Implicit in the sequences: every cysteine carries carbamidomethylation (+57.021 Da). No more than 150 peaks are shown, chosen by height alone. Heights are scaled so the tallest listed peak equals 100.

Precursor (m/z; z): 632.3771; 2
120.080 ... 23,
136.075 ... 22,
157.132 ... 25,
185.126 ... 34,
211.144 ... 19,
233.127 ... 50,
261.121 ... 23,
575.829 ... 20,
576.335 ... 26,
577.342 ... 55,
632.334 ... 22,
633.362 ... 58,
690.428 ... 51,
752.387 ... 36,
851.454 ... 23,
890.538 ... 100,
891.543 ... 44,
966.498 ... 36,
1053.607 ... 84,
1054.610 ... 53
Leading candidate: IPYSLIAFIAR (secure)
Chemical formula: C62H98N14O14
Precursor mass error: +0.8 ppm
Share of listed intensity explained: 78%
Bonds covered: 5 of 10
Neutral mass: 1262.740 Da
Order not fixed by the main ion series: S4-L5, A7-R11
Annotation: y5 (577.342); y6 (690.428); y8 (890.538); y9 (1053.607); y10 2+ (575.829); b2 (211.144); IA-CO internal (157.132); IA internal (185.126); PY-CO internal (233.127); PY internal (261.121); Imm-F (120.080); Imm-Y (136.075); y10 2+ M+1 (576.335); y8 M+1 (891.543); y9 M+1 (1054.610)

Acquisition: Proteolysis: trypsin. Acquisition: HCD on Orbitrap Exploris 480.